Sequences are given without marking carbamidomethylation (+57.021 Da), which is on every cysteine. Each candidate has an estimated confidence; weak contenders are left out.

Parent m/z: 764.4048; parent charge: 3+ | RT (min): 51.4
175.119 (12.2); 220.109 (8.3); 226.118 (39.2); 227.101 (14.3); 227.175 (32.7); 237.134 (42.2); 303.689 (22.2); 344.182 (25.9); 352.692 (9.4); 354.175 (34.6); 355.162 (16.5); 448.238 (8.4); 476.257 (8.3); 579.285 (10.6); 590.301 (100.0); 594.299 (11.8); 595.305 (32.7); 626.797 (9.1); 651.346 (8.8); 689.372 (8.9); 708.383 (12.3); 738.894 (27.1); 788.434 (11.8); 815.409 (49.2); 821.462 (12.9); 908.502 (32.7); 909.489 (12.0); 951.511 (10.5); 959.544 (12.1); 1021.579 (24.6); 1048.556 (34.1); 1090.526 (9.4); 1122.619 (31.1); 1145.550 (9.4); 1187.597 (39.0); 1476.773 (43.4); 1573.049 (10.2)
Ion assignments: [(226.12, "int. PQ"), (227.10, "int. PE"), (227.18, "int. LL"), (237.13, "b2"), (344.18, "b7++"), (354.18, "int. PAAN"), (448.24, "y4"), (476.26, "b5"), (579.29, "int. PAANPQ"), (590.30, "b6"), (595.31, "y5"), (626.80, "b12-H2O++"), (708.38, "y6"), (738.89, "y13++"), (815.41, "b8"), (821.46, "y7"), (908.50, "y8"), (1021.58, "y9"), (1122.62, "y10"), (1476.77, "y13")]
Call: VHPAANPQPEQTLSLLFDVSK
Certainty: almost certain
Mods: none
Formula: C103H163N27O32
Calculated mass: 2290.1957 Da
Mass error: -1.4 ppm
Explained intensity: 71%
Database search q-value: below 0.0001
Order taken from the database: V1-H2, P3-A5, P9-Q11, D18-K21

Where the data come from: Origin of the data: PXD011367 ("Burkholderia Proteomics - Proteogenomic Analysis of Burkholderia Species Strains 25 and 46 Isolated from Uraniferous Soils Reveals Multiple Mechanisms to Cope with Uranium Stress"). The analysed material came from Burkholderia sp. H5.7(2011). Recorded for this sample: strain: SRS-46; genome: SAMN08567954; material: cells; treatment: uranyl nitrate; dose: 1000 µM uranium; time: 1 day; medium: 4 M medium with 0.04% yeast extract. Protein cleavage by trypsin. Note that the instrument was Q Exactive.